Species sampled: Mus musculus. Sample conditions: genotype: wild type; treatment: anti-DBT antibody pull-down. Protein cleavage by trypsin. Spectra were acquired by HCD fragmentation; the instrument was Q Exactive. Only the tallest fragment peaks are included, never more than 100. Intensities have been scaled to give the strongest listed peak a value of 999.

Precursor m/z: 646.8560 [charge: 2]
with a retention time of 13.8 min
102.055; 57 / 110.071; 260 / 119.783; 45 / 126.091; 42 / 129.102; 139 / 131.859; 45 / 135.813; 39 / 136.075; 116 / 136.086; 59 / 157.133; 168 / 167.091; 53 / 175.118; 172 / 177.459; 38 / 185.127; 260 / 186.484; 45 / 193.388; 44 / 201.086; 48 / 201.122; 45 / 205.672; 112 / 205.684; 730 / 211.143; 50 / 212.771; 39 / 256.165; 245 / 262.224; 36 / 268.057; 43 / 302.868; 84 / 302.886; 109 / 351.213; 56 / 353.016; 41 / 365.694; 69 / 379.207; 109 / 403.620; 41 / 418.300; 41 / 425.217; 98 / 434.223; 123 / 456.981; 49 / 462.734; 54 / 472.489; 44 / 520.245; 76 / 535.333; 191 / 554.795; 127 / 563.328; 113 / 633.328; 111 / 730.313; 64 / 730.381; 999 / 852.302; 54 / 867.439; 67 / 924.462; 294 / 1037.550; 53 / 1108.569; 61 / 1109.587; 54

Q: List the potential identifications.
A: AIALGHPLGGSGSR
Conf.: 0.99

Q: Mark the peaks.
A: y1 175.118, y6 520.245, y7 633.328, y8 730.381, y8^2 365.694, y9 867.439, y9^2 434.223, y10 924.462, y10^2 462.734, y11 1037.550, y12^2 554.795, b2 185.127, b3 256.165, b6 563.328, y9-18^2 425.217, a2 157.133, a6 535.333, internal PL 211.143, internal ALGH 379.207, immonium H 110.071

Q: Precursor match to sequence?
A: The calculated m/z comes out at 646.8571, for an error of -1.7 ppm.

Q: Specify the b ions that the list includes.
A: b2, b3 and b6.